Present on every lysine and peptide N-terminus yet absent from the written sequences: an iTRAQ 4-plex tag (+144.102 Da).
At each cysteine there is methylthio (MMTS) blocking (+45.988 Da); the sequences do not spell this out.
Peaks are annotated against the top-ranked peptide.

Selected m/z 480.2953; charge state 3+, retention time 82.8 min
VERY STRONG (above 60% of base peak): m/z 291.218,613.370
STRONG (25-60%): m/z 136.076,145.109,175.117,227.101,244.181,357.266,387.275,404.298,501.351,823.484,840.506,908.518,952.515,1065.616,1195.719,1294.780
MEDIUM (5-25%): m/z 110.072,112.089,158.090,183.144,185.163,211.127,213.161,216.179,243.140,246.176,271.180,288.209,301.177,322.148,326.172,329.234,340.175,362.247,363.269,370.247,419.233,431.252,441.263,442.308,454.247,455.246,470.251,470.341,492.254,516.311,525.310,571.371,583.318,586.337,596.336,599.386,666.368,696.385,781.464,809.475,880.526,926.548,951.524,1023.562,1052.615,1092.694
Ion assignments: 175.117 -> y1+ +R; 288.209 -> y2+ +L; 387.275 -> y3+ +V; 516.311 -> y4+ +E; 613.370 -> y5+ +P; 840.506 -> y7+ +AR; 1195.719 -> y10+ +ILE; 244.181 -> b1+ +V; 357.266 -> b2+ +I; 470.341 -> b3+ +L; 599.386 -> b4+ +E; 1052.615 -> b8+; 158.090 -> y1-NH3+; 271.180 -> y2-NH3+; 370.247 -> y3-NH3+; 596.336 -> y5-NH3+; 823.484 -> y7-NH3+; 951.524 -> y8-H2O+; 952.515 -> y8-NH3+; 1065.616 -> y9-NH3+; 216.179 -> a1+; 213.161 -> int. VL; 227.101 -> int. PE; 326.172 -> int. PEV; 112.089 -> imm. R-NH3; 145.109 -> cleaved tag
Match: VILEARPEVLR - very high
Formula: C62[13C]3H115N18[15N]O17 | Bonds covered: 9 of 10 | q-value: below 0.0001 | Protein: DUF29 family protein (DN052_09745, A0A2W1KN09) | Position in protein: 424-434 | Protein's organism: Acidithiobacillus ferrooxidans | Precursor neutral mass: 1437.864 Da

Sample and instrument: The sample material stems from Acidithiobacillus ferrooxidans ATCC 53993. Recorded for this sample: strain: ATCC 53993; material: cells; itraq mix: control (114), adapted to 100 mM CdSO4 (115), 60 min shock in 75 mM CdSO4 (116). Peptides were produced with trypsin as the protease. Spectra were acquired on TripleTOF 5600.